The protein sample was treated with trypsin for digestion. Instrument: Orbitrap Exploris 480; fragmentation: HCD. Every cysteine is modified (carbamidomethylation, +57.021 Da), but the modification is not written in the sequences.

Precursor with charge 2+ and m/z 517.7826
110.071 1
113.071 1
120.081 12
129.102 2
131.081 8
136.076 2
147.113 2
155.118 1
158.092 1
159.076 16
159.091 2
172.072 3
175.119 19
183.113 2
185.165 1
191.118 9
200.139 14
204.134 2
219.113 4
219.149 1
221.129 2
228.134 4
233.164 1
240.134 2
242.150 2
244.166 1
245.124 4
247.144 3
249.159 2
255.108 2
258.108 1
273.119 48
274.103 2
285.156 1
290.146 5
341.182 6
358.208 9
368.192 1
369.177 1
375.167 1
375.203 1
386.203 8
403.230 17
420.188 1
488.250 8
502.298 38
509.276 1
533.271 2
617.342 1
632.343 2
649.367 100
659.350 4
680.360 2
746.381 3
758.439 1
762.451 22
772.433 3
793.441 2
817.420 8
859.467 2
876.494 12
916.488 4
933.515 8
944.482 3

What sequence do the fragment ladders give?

Neutral mass 1033.551 Da (precursor m/z 517.7826, 2+).

y ions read from the C-terminal end; the starting point is water plus a proton (19.018):
y1 175.119: +156.101 = R
y2 290.146: +115.027 = D
y3 403.230: +113.084 = L/I
y4 502.298: +99.068 = V
y5 649.367: +147.069 = F
y6 762.451: +113.084 = L/I
y7 876.494: +114.043 = N
y8 933.515: +57.021 = G
From the last y ion to the whole peptide (MH+): 101.04 = T

The b series is read from the N-terminus and starts from a proton (1.007):
b2 159.076: +158.069 = tentatively A + S, or G + T, order unknown
b3 273.119: +114.043 = N
b4 386.203: +113.084 = L/I
b5 533.271: +147.068 = F
b6 632.343: +99.072 = V
Going from the last b ion to the whole peptide (MH+ minus water): 384.20 = unidentified residues

The matching peptide is TGNIFVLDR; 1033.556 Da is its calculated mass. The mass differences alone cannot distinguish L from I.

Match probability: 0.99
Annotation: y1 at 175.119; y2 at 290.146; y3 at 403.230; y4 at 502.298; y5 at 649.367; y6 at 762.451; y7 at 876.494; y8 at 933.515; b2 at 159.076; b3 at 273.119; b4 at 386.203; b5 at 533.271; b6 at 632.343; y1-17 at 158.092; y7-17 at 859.467; y8-17 at 916.488; b3-18 at 255.108; b4-18 at 368.192; b4-17 at 369.177; a2 at 131.081; a3 at 245.124; a4 at 358.208; parent-17(2+) at 509.276; int GN at 172.072; int NI-28 at 200.139; int FV-28 at 219.149; int NI at 228.134; int FV at 247.144; int GNI at 285.156; int NIF at 375.203; F immonium at 120.081